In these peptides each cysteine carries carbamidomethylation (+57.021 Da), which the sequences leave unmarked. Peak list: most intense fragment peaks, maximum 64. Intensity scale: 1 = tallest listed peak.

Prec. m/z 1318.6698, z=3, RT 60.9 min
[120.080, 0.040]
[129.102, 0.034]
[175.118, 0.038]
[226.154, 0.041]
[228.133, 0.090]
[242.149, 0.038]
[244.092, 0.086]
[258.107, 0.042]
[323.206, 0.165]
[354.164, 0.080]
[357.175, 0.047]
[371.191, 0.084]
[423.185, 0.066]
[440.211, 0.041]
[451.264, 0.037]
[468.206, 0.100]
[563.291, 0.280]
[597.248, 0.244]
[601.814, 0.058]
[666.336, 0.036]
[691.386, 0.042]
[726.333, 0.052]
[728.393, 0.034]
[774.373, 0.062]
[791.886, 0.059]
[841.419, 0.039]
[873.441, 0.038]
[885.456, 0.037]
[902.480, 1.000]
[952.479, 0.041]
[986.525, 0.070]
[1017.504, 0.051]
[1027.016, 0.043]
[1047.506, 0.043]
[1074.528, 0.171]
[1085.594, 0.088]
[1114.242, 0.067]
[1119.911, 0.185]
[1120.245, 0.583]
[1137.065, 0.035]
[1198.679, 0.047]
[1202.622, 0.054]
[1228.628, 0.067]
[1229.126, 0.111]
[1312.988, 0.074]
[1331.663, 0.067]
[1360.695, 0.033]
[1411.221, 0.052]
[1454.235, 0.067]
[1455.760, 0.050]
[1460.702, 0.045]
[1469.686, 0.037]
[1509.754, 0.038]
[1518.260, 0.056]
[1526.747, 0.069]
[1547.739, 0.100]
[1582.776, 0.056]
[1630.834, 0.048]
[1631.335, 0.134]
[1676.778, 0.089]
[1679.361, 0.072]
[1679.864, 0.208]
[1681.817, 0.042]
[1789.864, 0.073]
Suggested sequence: (-17.03)-QELNEPPKQSTSFLVLQEILESEEKGDPNKPSGFR
ID confidence: 0.99
Theoretical neutral mass: 3952.9694 Da
Bond coverage: 21 of 34
Species: Homo sapiens
Order taken from the database: Q1-L3, P7-K8, S10-F13, L16-I19, P28-N29, P31-F34
Assigned peaks: y1 175.118, y5 563.291, y6 691.386, y8 902.480, y9 1017.504, y10 1074.528, y11 1202.622, y11^2+ 601.814, y12 1331.663, y12^2+ 666.336, y13 1460.702, y14 1547.739, y14^2+ 774.373, y15 1676.778, y16 1789.864, y20^2+ 1137.065, y26^2+ 1454.235, y27^2+ 1518.260, y29^2+ 1630.834, y30^2+ 1679.361, b3 354.164, b4 468.206, b5 597.248, b9 1047.506, b13 1469.686, b14 1582.776, b14^2+ 791.886, b15^2+ 841.419, b27^2+ 1526.747, y8-NH3 885.456, y27-NH3^2+ 1509.754, b13-H2O^2+ 726.333, a4 440.211, precursor-NH3^3+ 1312.988, internal-PK 226.154, internal-LN 228.133, internal-LQ 242.149, internal-NE 244.092, internal-QE 258.107, internal-PPK 323.206, internal-ELN 357.175, internal-LQE 371.191, internal-STSF 423.185, internal-PPKQ 451.264, imm(F) 120.080, y29^2+ 13C 1631.335, y30^2+ 13C 1679.864

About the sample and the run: Sampled organism(s): Homo sapiens. Sample conditions: clinical group: histologically normal; time: fetal; material: heart; extract: basic reversed-phase peptide fractionation; method: basic reversed-phase fractionation, LTQ Orbitrap Elite; fraction: 12. The protein sample was treated with trypsin for digestion. Fragmentation was done with HCD.